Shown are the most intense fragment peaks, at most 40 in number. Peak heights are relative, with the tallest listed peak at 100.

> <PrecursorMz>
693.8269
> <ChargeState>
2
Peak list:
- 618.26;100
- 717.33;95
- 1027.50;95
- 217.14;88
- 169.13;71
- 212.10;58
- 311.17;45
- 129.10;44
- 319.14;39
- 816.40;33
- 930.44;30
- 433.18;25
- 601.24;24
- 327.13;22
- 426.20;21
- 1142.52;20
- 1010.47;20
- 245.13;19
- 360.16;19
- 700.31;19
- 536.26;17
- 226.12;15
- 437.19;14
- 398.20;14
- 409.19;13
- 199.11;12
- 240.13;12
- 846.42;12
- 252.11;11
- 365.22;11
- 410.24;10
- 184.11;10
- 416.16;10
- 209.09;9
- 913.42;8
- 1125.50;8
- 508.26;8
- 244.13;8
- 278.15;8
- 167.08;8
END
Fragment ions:
* 319.14 = y2
* 433.18 = y3
* 618.26 = y5
* 717.33 = y6
* 816.40 = y7
* 930.44 = y8
* 1027.50 = y9
* 1142.52 = y10
* 245.13 = b2
* 360.16 = b3
* 416.16 = y3-NH3
* 601.24 = y5-NH3
* 700.31 = y6-NH3
* 913.42 = y8-NH3
* 1010.47 = y9-NH3
* 1125.50 = y10-NH3
* 217.14 = a2
* 184.11 = internal-PN-CO
* 212.10 = internal-PN
* 252.11 = internal-NH
* 311.17 = internal-PNV
* 327.13 = internal-DPN
* 410.24 = internal-PNVV
* 426.20 = internal-DPNV
* 437.19 = internal-GQNH
Assignment: IMDPNVVGQNHY - 99%
Modified residues: none
Formula: C60H91N17O19S
Theoretical neutral mass: 1385.6398 Da
Mass error: -0.4 ppm
Share of listed intensity explained: 76%
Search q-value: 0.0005
Organism: Caenorhabditis elegans
Cleavage: one end was not made by the enzyme

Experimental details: Sample: Caenorhabditis elegans. Protease: chymotrypsin.